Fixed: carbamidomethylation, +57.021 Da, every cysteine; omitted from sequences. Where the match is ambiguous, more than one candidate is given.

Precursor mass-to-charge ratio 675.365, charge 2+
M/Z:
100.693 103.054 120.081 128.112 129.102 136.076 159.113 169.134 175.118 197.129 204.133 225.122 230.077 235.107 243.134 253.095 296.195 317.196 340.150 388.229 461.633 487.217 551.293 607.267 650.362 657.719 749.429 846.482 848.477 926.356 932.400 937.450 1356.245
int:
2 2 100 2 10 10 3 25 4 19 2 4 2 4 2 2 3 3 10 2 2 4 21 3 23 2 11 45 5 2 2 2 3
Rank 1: QLDFPVVYAAAR [confident, 99%]
PTMs: none | Elemental formula: C63H96N16O17 | Intensity explained: 85% | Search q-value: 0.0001 | Source protein: Large ribosomal subunit assembly factor BipA (bipA, O25225) | Protein positions: 156-167
Interpreted peaks:
175.118	y1
317.196	y3
388.229	y4
551.293	y5
650.362	y6
749.429	y7
846.482	y8
225.122	b2-NH3
340.150	b3-NH3
487.217	b4-NH3
169.134	internal PV-CO
197.129	internal PV
235.107	internal YA
296.195	internal PVV
120.081	imm F
136.076	imm Y

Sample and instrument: The sample: organism: Helicobacter pylori. Proteins were digested with trypsin.